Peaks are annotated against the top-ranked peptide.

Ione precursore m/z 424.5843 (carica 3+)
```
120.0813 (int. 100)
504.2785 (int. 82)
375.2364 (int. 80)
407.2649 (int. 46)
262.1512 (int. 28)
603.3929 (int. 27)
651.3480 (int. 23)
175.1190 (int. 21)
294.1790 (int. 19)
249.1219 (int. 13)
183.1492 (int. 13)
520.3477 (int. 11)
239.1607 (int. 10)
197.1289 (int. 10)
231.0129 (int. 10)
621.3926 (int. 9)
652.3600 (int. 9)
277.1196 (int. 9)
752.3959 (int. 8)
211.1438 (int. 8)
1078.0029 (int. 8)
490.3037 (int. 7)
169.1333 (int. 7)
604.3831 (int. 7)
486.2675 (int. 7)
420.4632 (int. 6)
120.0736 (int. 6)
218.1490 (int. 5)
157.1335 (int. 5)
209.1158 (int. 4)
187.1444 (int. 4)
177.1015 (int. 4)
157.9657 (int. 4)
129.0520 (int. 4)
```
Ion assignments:
- 120.0813: Imm-F
- 169.1333: int PV-CO
- 175.1190: y_1
- 183.1492: a_2
- 197.1289: int PV
- 211.1438: b_2
- 249.1219: int TF
- 262.1512: y_2
- 277.1196: int FE
- 294.1790: int PPV
- 375.2364: y_3
- 407.2649: b_4
- 486.2675: y_4-H2O
- 504.2785: y_4
- 520.3477: b_5
- 603.3929: b_6-H2O
- 621.3926: b_6
- 651.3480: y_5
- 752.3959: y_6
Sequence: LPPVLTFELSR
Match probability: 0.99
Calculated monoisotopic mass: 1270.7285 Da
Explained intensity: 85%
Bond coverage: 8 of 10
Neutral mass: 1270.731 Da
Residues whose order the peaks leave open: L1-P2, P3-V4

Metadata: organism=Homo sapiens. Enzymatic digestion was performed using trypsin. Peptide fragmentation: HCD.